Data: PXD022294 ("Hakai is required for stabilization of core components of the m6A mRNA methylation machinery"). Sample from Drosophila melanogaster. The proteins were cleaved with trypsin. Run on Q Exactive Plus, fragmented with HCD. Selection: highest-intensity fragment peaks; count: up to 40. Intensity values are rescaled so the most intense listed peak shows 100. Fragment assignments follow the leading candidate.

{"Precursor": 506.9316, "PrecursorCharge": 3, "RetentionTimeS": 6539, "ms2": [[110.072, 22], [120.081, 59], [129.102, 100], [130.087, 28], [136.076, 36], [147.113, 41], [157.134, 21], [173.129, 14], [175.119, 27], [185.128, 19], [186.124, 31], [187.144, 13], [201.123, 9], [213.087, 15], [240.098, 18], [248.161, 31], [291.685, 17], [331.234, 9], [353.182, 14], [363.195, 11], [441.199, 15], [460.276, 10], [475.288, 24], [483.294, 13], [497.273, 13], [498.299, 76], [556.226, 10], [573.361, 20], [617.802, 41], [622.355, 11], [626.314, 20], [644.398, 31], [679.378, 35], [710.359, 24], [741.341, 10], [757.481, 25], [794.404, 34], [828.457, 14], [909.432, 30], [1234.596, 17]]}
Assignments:
mz,ion
120.081,imm F
129.102,a2
130.087,y1-NH3
147.113,y1
186.124,internal-GK
213.087,internal-PD
248.161,y2
363.195,b7++
441.199,internal-PDID
475.288,y4
497.273,b5
556.226,internal-PDIDD
617.802,y11++
622.355,y5
679.378,y6
710.359,y13++
794.404,y7
909.432,y8
1234.596,y11
Rank 1: VGKPDIDDGFNITK
Confidence in the match: 99%
Other candidates: none close
Chemical formula: C67H107N17O23; Calculated mass: 1517.7726 Da; Precursor error: +0.3 ppm; Intensity explained: 57%; Backbone bonds with an ion: 10 of 13; Order taken from the database: G2-K3, P4-D5, N11-I12